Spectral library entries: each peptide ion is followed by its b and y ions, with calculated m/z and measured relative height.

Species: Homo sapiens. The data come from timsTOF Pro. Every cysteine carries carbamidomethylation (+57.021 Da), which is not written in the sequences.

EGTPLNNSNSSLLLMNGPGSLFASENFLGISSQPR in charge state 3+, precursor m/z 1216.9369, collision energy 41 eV
200.619	9	y3^2
272.172	100	y2
400.230	82	y3
574.294	71	y5
726.342	66	b7
744.400	77	y7
813.374	50	b8
833.433	72	y15^2
982.497	87	y19^2
1004.552	51	y9
1039.519	52	y20^2
1161.581	87	y22^2
1214.565	44	b12
1247.638	60	y11
1274.665	69	y24^2
1318.181	9	y25^2
1327.649	32	b13
1361.697	67	y26^2
1405.707	23	y13
1552.775	12	y14

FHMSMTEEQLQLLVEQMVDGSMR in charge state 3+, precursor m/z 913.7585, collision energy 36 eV
306.159	52	y2
450.213	40	y4
462.207	97	y8^2
497.194	37	b8^2
503.207	34	b4
526.729	82	y9^2
561.223	78	b9^2
565.240	91	y5
576.263	70	y10^2
617.765	90	b10^2
632.805	63	y11^2
634.248	34	b5
664.308	65	y6
681.794	82	b11^2
689.347	60	y12^2
735.295	7	b6
738.336	85	b12^2
753.376	31	y13^2
794.879	100	b13^2
795.349	50	y7
844.413	51	b14^2
864.338	36	b7
923.407	59	y8
993.380	62	b8
1038.484	66	b17^2
1052.450	48	y9
1053.514	12	y18^2
1088.018	32	b18^2
1151.518	62	y10
1264.602	26	y11
1362.582	15	b11

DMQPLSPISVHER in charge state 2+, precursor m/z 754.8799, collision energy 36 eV
247.075	100	b2
304.162	42	y2
375.133	13	b3
441.220	34	y3
472.186	58	b4
540.289	44	y4
585.270	34	b5
627.321	51	y5
672.302	30	b6
740.405	52	y6
837.458	57	y7
924.490	33	y8
1037.574	15	y9
1134.627	17	y10
1205.598	58	b11

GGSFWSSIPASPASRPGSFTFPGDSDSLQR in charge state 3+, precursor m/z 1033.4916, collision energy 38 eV
535.230	45	b5
561.265	49	y10^2
622.262	35	b6
705.353	69	y6
709.294	57	b7
744.865	57	b15^2
822.378	100	b8
883.926	54	y16^2
974.454	30	y9
989.476	59	b20^2
1011.487	37	y19^2
1055.003	34	y20^2
1063.010	34	b21^2
1139.048	72	y22^2
1140.048	60	b23^2
1195.590	46	y23^2
1239.106	45	y24^2
1282.622	56	y25^2
1375.662	54	y26^2

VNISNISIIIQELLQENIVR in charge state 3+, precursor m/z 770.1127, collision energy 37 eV
501.314	78	y4
630.357	78	y5
641.362	68	b6
758.416	26	y6
871.500	40	y7
984.584	57	y8
1067.646	100	b10
1241.685	20	y10

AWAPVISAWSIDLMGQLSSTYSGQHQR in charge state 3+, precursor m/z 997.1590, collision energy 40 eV
258.124	62	b2
329.161	30	b3
426.214	20	b4
525.282	55	b5
632.307	71	y11^2
638.366	45	b6
790.368	57	y14^2
796.435	33	b8
875.412	46	y7
904.423	14	y16^2
960.965	67	y17^2
976.460	17	y8
982.515	12	b9
1004.481	40	y18^2
1069.547	55	b10
1097.521	28	y19^2
1133.039	66	y20^2
1150.524	15	y10
1176.556	41	y21^2
1233.098	36	y22^2
1331.158	100	y24^2

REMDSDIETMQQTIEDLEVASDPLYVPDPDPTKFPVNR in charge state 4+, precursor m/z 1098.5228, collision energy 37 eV
539.229	48	b9^2
604.750	58	b10^2
632.352	33	y5
732.808	37	b12^2
741.391	38	y13^2
783.332	50	b13^2
847.361	26	b7
861.494	40	y7
904.396	45	b15^2
927.991	39	y16^2
961.909	28	b16^2
976.404	34	b8
985.505	43	y17^2
1018.451	100	b17^2
1029.021	59	y18^2
1064.539	93	y19^2
1077.452	19	b9
1082.972	41	b18^2
1114.073	34	y20^2
1132.506	49	b19^2
1168.025	34	b20^2
1170.627	21	y10
1178.595	21	y21^2
1208.492	19	b10
1211.541	28	b21^2
1235.137	48	y22^2
1269.055	15	b22^2
1292.650	22	y23^2
1357.171	38	y24^2
1413.714	45	y25^2
1464.237	4	y26^2
1528.267	55	y27^2

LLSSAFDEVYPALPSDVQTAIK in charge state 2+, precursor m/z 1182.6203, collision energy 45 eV
432.282	10	y4
734.372	66	b7
774.436	100	y7
861.468	25	y8
958.520	21	y9
962.483	68	b9
1125.546	40	b10
1239.694	69	y12
1406.720	40	b13

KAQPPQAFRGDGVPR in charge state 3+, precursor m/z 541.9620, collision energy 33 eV
328.198	40	b3
428.262	30	y4
487.762	65	y9^2
541.299	60	b10^2
551.791	49	y10^2
600.310	59	y6
600.318	63	y11^2
648.844	100	y12^2
650.362	77	b6
712.873	49	y13^2
748.392	32	y14^2
974.517	11	y9
1199.628	22	y11

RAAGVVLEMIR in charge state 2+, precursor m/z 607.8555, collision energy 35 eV
288.203	42	y2
419.243	59	y3
455.272	48	b5
548.286	24	y4
554.341	64	b6
661.370	71	y5
667.425	73	b7
760.439	42	y6
796.468	46	b8
859.507	100	y7
916.528	38	y8
927.508	42	b9
1040.592	34	b10

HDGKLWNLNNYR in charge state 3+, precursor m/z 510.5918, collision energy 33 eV
253.093	100	b2
310.115	26	b3
438.210	48	b4
452.225	43	y3
551.294	40	b5
566.268	55	y4
678.328	29	b11^2
679.352	22	y5
793.395	75	y6
964.500	12	b8
979.474	27	y7
1092.558	26	y8

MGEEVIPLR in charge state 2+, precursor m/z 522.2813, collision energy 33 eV
385.256	72	y3
447.154	79	b4
498.340	98	y4
597.408	100	y5
726.451	82	y6
855.493	80	y7
912.515	66	y8